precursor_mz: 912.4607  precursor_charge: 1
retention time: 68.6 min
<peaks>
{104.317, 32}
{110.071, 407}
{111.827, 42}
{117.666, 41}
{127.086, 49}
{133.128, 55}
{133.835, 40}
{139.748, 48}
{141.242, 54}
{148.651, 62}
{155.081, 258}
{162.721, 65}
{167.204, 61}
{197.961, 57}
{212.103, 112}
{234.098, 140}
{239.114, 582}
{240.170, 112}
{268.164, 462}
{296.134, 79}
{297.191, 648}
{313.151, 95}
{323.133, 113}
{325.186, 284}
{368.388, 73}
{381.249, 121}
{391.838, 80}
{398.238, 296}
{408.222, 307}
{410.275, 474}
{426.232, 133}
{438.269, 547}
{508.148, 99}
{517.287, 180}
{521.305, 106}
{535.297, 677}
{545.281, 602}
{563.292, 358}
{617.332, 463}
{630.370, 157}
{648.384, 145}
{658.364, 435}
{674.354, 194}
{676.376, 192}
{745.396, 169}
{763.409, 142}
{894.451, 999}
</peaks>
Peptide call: HTGPGLLSM [0.70] or HTGPGILSM [0.30]
Observed mass: 911.453 Da
Fragment ions (best match): 110.071 = imm(H); 127.086 = int(GP-28); 155.081 = int(GP); 212.103 = int(GPG); 239.114 = b2; 268.164 = int(PGL); 296.134 = b3; 313.151 = int(TGPG); 325.186 = int(GPGL); 381.249 = int(PGLL); 535.297 = a6; 545.281 = b6-18; 563.292 = b6; 617.332 = y6; 648.384 = a7; 658.364 = b7-18; 674.354 = y7; 676.376 = b7; 745.396 = b8-18; 763.409 = b8; 894.451 = parent-18

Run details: Sample from Homo sapiens. Enzyme field: none; sample not digested. These spectra were measured on Orbitrap Fusion Lumos.